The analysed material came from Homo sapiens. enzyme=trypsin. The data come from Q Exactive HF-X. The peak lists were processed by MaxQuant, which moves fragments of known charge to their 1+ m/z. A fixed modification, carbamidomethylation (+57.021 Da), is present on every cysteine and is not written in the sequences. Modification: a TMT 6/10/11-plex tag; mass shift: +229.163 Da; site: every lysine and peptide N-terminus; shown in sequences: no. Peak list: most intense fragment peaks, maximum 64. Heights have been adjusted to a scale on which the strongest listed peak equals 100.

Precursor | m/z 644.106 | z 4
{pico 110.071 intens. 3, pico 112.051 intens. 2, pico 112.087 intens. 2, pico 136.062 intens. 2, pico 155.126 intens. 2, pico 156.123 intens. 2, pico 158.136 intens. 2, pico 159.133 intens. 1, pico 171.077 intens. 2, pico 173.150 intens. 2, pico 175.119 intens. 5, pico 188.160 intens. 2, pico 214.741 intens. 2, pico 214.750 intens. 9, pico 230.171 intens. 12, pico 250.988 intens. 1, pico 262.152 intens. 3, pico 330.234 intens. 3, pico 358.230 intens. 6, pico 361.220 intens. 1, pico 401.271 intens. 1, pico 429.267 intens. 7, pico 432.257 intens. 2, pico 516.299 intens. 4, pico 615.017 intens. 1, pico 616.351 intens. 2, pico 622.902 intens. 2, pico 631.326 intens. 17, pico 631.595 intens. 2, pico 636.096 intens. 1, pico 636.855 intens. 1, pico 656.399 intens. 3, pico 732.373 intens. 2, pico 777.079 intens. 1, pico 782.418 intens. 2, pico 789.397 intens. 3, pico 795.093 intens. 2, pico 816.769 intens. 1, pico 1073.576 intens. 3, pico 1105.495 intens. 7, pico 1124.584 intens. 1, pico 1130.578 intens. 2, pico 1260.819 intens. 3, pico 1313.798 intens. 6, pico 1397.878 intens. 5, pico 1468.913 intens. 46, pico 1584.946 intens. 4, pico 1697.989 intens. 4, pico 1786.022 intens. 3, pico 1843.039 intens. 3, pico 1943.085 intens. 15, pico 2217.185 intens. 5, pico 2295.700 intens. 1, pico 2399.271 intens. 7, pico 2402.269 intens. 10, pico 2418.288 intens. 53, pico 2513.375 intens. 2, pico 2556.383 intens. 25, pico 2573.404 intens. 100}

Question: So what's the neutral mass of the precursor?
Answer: It comes to 2572.395 Da, via (m/z − 1.00728) × 4.

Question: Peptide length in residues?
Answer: Length: 18 residues.

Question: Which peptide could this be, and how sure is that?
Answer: QASDTGSNDAHNKKAVSR [99%]

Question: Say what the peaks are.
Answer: 110.071 (imm(H)); 112.087 (imm(R-NH3)); 175.119 (y1); 230.171 (intact tag); 262.152 (y2); 330.234 (a1); 358.230 (b1); 361.220 (y3); 401.271 (a2); 429.267 (b2); 432.257 (y4); 516.299 (b3); 631.326 (b4); 732.373 (b5); 789.397 (b6); 1105.495 (b9); 1260.819 (y7); 1397.878 (y8); 1468.913 (y9); 1697.989 (y11); 1943.085 (y14); 2573.404 (p)